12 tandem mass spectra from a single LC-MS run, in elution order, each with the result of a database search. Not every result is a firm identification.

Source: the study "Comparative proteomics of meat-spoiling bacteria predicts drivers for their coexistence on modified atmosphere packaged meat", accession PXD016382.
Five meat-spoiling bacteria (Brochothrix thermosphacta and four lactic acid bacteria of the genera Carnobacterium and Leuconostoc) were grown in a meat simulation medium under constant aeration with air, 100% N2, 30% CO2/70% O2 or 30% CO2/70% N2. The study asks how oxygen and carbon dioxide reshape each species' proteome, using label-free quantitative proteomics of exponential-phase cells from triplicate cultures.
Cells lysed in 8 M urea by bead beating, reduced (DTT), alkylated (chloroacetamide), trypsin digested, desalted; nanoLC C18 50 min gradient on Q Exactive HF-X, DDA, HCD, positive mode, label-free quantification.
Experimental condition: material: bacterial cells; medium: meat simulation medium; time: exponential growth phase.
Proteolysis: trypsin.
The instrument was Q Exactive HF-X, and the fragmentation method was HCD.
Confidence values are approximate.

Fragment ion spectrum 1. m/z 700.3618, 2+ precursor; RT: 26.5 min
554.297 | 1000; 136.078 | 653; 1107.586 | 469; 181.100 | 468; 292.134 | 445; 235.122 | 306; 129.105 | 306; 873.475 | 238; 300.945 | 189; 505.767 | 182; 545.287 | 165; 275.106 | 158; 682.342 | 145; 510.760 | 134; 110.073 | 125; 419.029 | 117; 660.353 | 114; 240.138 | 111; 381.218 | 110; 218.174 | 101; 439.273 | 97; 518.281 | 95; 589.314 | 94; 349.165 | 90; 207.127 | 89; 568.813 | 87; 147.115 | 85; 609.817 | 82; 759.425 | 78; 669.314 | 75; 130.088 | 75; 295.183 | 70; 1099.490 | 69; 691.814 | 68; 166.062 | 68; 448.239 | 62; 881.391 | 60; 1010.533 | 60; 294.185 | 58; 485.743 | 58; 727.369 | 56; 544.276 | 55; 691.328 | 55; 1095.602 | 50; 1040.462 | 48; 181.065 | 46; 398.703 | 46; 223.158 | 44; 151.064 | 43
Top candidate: YQPHNVAAHSFK at M+1
Confidence: 99%
Calculated mass: 1397.6840 Da
Marked peaks:
110.073  immonium H
129.105  y1-H2O
130.088  y1-NH3
136.078  immonium Y
147.115  y1
207.127  internal-PH-CO
235.122  internal-PH
275.106  b2-NH3
292.134  b2
294.185  y2
349.165  internal-PHN
381.218  y3
448.239  internal-PHNV
505.767  y9^2
518.281  y4
545.287  y10-H2O^2
554.297  y10^2
589.314  y5
609.817  y11-NH3^2
660.353  y6
759.425  y7
873.475  y8
1010.533  y9
1107.586  y10

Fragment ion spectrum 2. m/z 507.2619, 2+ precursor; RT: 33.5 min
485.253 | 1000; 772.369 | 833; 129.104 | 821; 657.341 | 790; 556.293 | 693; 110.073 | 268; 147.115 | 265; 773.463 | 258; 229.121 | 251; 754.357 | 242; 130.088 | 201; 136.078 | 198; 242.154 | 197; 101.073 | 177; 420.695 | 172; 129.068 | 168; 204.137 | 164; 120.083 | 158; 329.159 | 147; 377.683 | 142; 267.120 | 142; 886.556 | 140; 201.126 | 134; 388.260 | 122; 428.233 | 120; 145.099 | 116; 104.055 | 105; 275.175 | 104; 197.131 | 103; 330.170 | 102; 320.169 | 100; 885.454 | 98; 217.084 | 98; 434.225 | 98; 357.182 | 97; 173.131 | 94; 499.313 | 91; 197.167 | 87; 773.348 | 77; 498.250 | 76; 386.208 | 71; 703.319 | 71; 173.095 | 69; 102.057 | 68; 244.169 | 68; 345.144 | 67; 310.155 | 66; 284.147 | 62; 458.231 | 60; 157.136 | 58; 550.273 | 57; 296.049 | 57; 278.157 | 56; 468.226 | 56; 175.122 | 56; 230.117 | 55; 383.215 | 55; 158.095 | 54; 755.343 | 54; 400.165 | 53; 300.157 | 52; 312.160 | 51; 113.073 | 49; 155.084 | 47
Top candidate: GALDTAGVD(-h2o)GR
Confidence: 85%
Next best: something else (prob. 15%)
Calculated mass: 1012.4938 Da
Marked peaks:
101.073  a2
129.068  b2
145.099  internal-TA-CO
155.084  internal-TA-H2O
158.095  y1-NH3
173.095  internal-TA
175.122  y1
201.126  internal-LD-CO
217.084  internal-DT
229.121  internal-LD
230.117  internal-TAG
242.154  b3
300.157  internal-ALD
312.160  internal-LDT-H2O
320.169  y7-H2O^2
329.159  y3
330.170  internal-LDT
345.144  internal-DTAG
357.182  b4
377.683  y8-H2O^2
428.233  y4
434.225  y9-H2O^2
458.231  b5
468.226  y5-NH3
485.253  y5
498.250  precursor-H2O^2
556.293  y6
657.341  y7
754.357  y8-H2O
755.343  y8-NH3
772.369  y8
885.454  y9

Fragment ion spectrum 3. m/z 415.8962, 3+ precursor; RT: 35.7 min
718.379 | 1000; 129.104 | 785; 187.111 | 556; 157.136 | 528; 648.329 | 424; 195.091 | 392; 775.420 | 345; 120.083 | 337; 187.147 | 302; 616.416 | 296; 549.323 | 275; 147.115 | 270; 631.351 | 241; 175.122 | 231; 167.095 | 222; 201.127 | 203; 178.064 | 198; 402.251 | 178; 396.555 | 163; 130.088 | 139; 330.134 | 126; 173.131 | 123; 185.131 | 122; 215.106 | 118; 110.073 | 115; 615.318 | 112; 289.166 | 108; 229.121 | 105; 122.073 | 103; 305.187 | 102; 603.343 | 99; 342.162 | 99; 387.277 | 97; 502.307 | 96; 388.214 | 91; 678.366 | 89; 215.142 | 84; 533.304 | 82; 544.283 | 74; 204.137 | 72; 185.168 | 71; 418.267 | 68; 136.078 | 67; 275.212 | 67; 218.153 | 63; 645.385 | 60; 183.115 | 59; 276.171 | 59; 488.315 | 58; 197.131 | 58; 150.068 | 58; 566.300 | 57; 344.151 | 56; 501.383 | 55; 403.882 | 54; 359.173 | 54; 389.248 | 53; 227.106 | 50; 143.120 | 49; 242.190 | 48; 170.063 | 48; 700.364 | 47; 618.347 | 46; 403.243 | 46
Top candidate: GHFKPEFLNR at M+1
Confidence: 99%
Calculated mass: 1243.6462 Da
Marked peaks:
110.073  immonium H
120.083  immonium F
167.095  a2
175.122  y1
195.091  b2
289.166  y2
342.162  b3
388.214  y6^2
396.555  y9^3
402.251  y3
549.323  y4
678.366  y5
775.420  y6

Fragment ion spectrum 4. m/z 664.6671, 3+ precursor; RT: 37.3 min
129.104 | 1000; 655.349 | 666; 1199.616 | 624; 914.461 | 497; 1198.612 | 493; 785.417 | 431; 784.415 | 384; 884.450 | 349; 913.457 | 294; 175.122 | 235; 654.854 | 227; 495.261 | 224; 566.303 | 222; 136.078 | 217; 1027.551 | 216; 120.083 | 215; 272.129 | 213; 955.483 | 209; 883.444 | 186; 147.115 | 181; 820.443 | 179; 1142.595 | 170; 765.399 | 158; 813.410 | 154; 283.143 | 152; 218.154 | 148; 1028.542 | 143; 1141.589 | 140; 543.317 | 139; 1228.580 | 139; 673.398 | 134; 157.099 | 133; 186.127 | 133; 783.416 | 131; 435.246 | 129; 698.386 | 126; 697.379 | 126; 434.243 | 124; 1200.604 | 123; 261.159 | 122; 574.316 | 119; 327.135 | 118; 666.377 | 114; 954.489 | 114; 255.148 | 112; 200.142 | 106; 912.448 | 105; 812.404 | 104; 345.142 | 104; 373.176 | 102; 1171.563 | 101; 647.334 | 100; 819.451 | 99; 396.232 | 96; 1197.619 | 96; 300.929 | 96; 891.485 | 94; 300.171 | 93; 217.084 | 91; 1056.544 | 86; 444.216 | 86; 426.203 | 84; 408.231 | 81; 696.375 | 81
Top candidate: VAAHTGVEYNEM(ox)VDQIAK at M+1
Confidence: 90%
Calculated mass: 1989.9466 Da
Marked peaks:
129.104  y1-H2O
136.078  immonium Y
147.115  y1
200.142  y2-H2O
218.154  y2
673.398  y6
765.399  b8
1171.563  b11

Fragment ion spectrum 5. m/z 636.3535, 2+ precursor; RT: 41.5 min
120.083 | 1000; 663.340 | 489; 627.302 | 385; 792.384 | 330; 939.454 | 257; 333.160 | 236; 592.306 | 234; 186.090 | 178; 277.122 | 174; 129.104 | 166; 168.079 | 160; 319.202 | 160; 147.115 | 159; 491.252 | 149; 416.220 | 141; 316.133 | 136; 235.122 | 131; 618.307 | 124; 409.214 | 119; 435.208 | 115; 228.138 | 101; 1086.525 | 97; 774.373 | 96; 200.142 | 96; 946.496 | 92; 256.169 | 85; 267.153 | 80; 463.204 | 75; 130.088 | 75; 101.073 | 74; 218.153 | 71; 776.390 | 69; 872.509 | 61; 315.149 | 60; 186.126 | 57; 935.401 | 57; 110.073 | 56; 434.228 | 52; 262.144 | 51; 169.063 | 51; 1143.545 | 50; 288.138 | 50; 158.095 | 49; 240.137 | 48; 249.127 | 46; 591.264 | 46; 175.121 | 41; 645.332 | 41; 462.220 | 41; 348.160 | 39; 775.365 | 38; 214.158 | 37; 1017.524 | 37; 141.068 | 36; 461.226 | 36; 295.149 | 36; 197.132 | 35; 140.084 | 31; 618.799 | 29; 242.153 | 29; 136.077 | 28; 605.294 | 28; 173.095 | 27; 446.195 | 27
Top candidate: not identified

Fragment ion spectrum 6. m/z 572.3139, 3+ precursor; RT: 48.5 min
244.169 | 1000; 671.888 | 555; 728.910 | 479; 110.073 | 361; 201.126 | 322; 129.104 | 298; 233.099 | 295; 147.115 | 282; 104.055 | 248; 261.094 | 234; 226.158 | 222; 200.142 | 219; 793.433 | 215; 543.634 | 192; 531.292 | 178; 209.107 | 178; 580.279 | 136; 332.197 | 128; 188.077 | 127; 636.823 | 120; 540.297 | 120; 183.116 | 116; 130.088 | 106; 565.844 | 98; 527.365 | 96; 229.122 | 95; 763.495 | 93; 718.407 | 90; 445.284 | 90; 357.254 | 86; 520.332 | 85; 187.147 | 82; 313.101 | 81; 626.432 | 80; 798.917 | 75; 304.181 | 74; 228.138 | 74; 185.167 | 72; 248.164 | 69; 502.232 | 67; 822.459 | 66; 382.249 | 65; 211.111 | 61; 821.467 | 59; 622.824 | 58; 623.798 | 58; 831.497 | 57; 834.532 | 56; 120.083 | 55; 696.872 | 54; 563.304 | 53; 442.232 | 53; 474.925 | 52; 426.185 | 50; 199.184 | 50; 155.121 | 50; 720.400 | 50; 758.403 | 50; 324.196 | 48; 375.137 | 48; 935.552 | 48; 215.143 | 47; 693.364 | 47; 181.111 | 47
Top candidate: NILD(-h2o)EENAAHVGIIPK
Confidence: 45%
Next best: NILDE(-h2o)ENAAHVGIIPK (prob. 20%); NILDEE(-h2o)NAAHVGIIPK (prob. 20%); something else (prob. 15%)
The peaks do not settle the modification site.
Marked peaks under the best match:
110.073  immonium H
129.104  y1-H2O
130.088  y1-NH3
147.115  y1
200.142  a2
211.111  b2-NH3
226.158  y2-H2O
228.138  b2
244.169  y2
324.196  b3-NH3
357.254  y3
382.249  y7^2
527.365  y5
626.432  y6
763.495  y7
834.532  y8

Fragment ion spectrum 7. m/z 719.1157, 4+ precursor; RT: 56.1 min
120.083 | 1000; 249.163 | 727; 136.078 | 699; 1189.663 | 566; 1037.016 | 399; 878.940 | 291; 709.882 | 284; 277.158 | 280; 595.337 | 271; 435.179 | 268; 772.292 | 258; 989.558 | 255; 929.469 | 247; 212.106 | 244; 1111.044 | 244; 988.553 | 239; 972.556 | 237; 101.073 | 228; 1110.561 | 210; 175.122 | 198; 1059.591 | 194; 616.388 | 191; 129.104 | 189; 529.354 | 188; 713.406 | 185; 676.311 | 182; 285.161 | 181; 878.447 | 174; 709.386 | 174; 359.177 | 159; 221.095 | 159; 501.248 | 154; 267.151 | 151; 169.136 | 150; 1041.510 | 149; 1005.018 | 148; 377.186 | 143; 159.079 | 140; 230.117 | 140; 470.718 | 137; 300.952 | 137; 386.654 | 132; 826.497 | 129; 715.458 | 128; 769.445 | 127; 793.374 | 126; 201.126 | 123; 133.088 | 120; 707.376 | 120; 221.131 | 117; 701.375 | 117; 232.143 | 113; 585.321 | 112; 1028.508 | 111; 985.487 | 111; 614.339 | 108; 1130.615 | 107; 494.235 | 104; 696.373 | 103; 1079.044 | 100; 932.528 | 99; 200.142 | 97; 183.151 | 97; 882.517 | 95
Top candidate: IYGTAFFSQTDLDAHLAM(ox)LEEAKER at M+1
Confidence: 55%
Next best: something else (prob. 45%)
Marked peaks:
101.073  immonium Q
120.083  immonium F
136.078  immonium Y
175.122  y1
212.106  internal-GTA-H2O
230.117  internal-GTA
249.163  a2
277.158  b2
377.186  internal-GTAF
614.339  y5-H2O
707.376  y12^2
878.940  y15^2
929.469  y16^2
1005.018  y18-CH4SO^2
1028.508  y18-NH3^2
1037.016  y18^2
1110.561  y19^2

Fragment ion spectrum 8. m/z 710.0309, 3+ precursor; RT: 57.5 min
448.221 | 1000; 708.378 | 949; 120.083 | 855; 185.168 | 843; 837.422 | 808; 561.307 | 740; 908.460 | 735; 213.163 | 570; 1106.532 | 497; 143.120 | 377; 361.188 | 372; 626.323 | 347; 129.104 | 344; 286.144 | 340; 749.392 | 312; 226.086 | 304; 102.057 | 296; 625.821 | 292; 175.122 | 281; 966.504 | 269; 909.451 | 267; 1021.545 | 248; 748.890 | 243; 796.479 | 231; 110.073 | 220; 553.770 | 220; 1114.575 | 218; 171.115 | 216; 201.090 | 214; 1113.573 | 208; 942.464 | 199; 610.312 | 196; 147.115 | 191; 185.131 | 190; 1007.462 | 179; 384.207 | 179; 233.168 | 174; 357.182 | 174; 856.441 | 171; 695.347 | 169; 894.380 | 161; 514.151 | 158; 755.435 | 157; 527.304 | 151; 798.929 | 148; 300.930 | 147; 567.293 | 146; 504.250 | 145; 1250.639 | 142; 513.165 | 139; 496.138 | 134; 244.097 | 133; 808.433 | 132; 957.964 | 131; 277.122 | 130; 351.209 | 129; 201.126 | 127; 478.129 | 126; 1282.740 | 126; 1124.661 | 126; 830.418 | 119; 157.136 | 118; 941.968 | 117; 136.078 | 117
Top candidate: VLAEKC(cam)EFELAEFISGER at M+1
Confidence: 99%
Calculated mass: 2126.0354 Da
Marked peaks:
102.057  immonium E
120.083  immonium F
157.136  internal-LA-CO
175.122  y1
185.131  internal-LA
185.168  a2
201.090  internal-AE
201.126  internal-IS
213.163  b2
277.122  internal-EF
361.188  y3
448.221  y4
553.770  b9^2
561.307  y5
610.312  b10^2
708.378  y6
830.418  b7
837.422  y7
908.460  y8
957.964  y16^2
1021.545  y9
1106.532  b9

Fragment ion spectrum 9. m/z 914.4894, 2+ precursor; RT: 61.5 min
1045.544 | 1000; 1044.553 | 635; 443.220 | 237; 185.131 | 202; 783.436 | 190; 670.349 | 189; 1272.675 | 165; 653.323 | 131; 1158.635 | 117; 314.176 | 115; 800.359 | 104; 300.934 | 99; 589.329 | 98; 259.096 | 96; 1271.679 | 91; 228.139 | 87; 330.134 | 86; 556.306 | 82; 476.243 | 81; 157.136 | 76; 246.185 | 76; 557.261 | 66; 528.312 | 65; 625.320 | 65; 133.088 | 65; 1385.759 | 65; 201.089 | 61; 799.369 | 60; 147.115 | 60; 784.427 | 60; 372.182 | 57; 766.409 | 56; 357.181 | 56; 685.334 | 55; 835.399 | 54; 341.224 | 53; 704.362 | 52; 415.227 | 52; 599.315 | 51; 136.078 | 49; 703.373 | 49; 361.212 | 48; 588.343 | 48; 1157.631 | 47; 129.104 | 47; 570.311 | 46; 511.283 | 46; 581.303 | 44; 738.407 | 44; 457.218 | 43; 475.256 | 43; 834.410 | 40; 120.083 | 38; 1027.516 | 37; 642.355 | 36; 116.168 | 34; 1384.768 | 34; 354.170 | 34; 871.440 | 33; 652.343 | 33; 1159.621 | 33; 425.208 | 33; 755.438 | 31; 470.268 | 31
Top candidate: LAEELNIPLMDLN(deam)DVK
Confidence: 90%
Calculated mass: 1826.9336 Da
Marked peaks:
129.104  y1-H2O
147.115  y1
157.136  a2
185.131  b2
201.089  internal-AE
228.139  internal-LN
246.185  y2
259.096  internal-EE
314.176  b3
330.134  internal-AEE
341.224  internal-LNI
354.170  internal-EEL-H2O
357.181  internal-ELN
361.212  y3
372.182  internal-EEL
415.227  a4
425.208  b4-H2O
443.220  b4
457.218  internal-PLMD
470.268  internal-ELNI
476.243  y4
528.312  a5
556.306  b5
589.329  y5
642.355  a6
652.343  b6-H2O
653.323  b6-NH3
670.349  b6
685.334  internal-PLMDLN(deam)
704.362  y6
755.438  a7
766.409  b7-NH3
783.436  b7
835.399  y7
1045.544  y9
1158.635  y10
1272.675  y11
1385.759  y12

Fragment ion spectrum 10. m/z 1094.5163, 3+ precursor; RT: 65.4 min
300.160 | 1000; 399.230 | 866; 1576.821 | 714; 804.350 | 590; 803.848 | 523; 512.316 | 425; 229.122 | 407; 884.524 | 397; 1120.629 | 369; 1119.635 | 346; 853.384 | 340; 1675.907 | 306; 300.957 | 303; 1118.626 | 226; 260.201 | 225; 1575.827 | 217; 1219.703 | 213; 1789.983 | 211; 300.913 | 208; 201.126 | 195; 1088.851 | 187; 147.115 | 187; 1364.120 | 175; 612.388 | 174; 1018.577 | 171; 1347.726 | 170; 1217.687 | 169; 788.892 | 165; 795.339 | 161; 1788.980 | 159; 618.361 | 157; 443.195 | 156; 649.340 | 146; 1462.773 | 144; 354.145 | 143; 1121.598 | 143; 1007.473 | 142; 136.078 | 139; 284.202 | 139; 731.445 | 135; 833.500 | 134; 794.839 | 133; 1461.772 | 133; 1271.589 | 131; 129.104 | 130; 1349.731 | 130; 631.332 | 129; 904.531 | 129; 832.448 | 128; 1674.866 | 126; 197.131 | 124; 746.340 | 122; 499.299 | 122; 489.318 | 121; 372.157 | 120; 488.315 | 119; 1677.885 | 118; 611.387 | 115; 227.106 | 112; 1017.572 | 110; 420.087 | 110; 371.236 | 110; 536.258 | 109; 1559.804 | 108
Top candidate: ENQALGQAVENAEVDVPEVMIEQETEMLK with a calcium ion in place of two protons (+37.947 Da); the site is not settled
Confidence: 40%
Next best: something else (prob. 60%)
Marked peaks:
129.104  y1-H2O
147.115  y1
260.201  y2
354.145  b3-H2O
372.157  b3
443.195  b4
788.892  y13^2
1088.851  precursor-NH3^3

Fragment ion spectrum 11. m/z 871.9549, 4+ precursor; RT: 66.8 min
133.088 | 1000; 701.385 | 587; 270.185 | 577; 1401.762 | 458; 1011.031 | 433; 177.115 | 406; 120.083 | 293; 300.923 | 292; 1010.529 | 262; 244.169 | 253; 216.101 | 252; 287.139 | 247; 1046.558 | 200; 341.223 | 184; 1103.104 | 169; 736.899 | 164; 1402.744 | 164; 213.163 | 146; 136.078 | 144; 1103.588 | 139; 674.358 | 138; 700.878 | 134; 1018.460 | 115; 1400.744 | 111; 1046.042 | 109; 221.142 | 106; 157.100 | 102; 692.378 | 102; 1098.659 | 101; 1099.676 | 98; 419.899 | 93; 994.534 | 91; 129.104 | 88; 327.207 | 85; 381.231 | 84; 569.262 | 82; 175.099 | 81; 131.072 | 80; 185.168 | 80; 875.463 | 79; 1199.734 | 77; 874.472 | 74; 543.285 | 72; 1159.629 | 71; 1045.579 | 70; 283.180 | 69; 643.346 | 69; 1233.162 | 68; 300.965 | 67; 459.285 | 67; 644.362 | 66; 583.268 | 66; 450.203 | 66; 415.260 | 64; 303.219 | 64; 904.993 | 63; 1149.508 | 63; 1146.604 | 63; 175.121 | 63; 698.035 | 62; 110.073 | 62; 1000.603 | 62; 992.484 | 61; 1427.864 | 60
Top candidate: TNAYPDENIFIIAPDQ(deam)MTYQIEHALLVHPK at M+2
Confidence: 50%
Next best: TNAYPDENIFIIAPDQMTYQ(deam)IEHALLVHPK at M+2 (prob. 40%)
Marked peaks under the best match:
110.073  immonium H
120.083  immonium F
129.104  y1-H2O
136.078  immonium Y
216.101  b2
244.169  y2
287.139  b3
381.231  y3
450.203  b4
569.262  internal-PDENI
674.358  y17^3
698.035  y18^3
904.993  y15^2
1011.031  y17^2
1018.460  b9
1046.558  y18^2
1103.104  y19^2
1159.629  y20^2
1233.162  y21^2
1402.744  y24-NH3^2

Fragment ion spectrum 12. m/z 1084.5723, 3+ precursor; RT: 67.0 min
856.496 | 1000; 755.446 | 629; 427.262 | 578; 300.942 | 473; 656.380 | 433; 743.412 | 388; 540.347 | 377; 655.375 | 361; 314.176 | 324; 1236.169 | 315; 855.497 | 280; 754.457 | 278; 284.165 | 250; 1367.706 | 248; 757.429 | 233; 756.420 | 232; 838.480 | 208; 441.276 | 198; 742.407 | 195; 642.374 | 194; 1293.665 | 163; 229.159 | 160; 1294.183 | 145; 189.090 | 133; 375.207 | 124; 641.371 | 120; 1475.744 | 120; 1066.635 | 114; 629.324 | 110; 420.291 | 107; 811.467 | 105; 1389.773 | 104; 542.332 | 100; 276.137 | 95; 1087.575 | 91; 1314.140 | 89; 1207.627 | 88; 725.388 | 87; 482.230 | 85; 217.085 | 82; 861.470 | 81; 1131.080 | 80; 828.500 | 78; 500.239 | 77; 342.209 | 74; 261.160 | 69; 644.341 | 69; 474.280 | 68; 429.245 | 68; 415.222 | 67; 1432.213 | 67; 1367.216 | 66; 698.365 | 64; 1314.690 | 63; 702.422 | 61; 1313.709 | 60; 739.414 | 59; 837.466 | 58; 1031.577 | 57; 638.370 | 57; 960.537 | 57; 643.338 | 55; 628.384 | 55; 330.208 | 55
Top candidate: STLSEFDPISALVISRDPDGWFDQVTINK at M+1
Confidence: 90%
Calculated mass: 3249.6194 Da
Marked peaks:
189.090  b2
261.160  y2
284.165  b3-H2O
500.239  b5-H2O
702.422  y6
1087.575  y19^2
1131.080  y20^2
1207.627  y10
1236.169  y22^2
1293.665  y23^2
1367.216  y24^2
1367.706  y24^2 isotope